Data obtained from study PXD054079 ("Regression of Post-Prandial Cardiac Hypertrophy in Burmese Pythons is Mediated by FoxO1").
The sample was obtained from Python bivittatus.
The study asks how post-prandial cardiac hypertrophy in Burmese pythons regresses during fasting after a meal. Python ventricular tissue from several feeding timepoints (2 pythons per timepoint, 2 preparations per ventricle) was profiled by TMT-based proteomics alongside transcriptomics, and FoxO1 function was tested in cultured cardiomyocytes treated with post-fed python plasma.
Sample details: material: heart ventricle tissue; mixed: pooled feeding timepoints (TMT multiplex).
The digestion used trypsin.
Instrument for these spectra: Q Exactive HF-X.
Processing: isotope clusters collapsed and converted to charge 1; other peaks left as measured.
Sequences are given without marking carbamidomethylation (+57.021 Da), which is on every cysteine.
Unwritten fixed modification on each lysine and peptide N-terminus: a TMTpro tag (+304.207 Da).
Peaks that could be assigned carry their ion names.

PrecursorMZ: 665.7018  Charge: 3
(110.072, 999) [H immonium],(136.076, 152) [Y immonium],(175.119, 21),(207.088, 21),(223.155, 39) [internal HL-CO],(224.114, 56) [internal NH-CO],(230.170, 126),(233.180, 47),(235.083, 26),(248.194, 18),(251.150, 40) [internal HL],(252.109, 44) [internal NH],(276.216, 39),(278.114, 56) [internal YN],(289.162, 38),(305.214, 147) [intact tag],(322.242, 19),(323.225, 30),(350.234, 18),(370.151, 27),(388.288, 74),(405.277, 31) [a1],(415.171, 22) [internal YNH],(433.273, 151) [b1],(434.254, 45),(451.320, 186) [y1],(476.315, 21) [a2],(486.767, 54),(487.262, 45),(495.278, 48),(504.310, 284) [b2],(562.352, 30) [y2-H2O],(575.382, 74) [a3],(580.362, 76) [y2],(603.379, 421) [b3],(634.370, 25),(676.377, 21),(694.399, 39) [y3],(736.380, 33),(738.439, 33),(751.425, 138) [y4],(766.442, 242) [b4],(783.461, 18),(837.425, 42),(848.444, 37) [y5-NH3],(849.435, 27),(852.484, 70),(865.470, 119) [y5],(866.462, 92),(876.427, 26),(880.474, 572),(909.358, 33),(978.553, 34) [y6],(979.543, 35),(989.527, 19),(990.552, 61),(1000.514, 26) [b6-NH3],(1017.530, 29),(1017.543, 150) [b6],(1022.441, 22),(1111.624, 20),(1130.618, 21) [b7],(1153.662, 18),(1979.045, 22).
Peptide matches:
1. QAVYNHLNGNEK (confidence 0.99)
Mass error: +0.3 ppm; Share of listed intensity explained: 65%; Backbone bonds with an ion: 10 of 11; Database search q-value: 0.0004; Residues the ladder does not order: N5-H6